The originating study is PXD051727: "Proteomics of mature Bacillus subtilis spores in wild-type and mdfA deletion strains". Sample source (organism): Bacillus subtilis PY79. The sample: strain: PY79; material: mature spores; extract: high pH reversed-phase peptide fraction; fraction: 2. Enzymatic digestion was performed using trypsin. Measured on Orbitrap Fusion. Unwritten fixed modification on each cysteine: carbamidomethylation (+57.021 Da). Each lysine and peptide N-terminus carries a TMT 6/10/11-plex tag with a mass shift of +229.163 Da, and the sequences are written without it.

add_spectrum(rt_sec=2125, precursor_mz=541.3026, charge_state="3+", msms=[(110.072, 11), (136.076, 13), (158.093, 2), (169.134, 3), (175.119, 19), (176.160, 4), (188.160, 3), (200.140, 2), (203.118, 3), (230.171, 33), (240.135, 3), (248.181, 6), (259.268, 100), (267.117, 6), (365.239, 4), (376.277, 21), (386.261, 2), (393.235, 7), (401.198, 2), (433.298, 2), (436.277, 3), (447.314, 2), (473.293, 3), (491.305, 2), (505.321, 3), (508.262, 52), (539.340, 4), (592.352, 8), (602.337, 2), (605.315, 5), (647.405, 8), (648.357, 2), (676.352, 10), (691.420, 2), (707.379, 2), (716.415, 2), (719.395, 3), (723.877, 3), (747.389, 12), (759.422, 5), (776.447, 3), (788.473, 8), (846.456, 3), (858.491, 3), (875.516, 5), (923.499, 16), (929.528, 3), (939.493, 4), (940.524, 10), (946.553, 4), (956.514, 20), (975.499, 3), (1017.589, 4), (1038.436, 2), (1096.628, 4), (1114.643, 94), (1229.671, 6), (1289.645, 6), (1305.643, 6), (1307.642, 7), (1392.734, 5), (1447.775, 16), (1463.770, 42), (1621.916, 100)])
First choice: YDPAAVEKDR
Estimated probability: 99%
Molecular formula: C66[13C]8H118N16[15N]2O22
Intensity explained: 44%
Order not shown by the fragments: K8-D9
Fragment annotation: 136.08 is immonium Y, 158.09 is y1-NH3, 175.12 is y1, 230.17 is intact tag, 240.14 is internal-PAA, 365.24 is a1, 393.24 is b1, 508.26 is b2, 602.34 is internal-EKD, 605.32 is b3, 647.41 is y3, 648.36 is a4, 676.35 is b4, 719.40 is a5, 747.39 is b5, 759.42 is y4-NH3, 776.45 is y4, 846.46 is b6, 858.49 is y5-NH3, 875.52 is y5, 929.53 is y6-NH3, 946.55 is y6, 975.50 is b7, 1017.59 is y7, 1096.63 is y8-H2O, 1114.64 is y8, 1229.67 is y9, 1447.78 is b9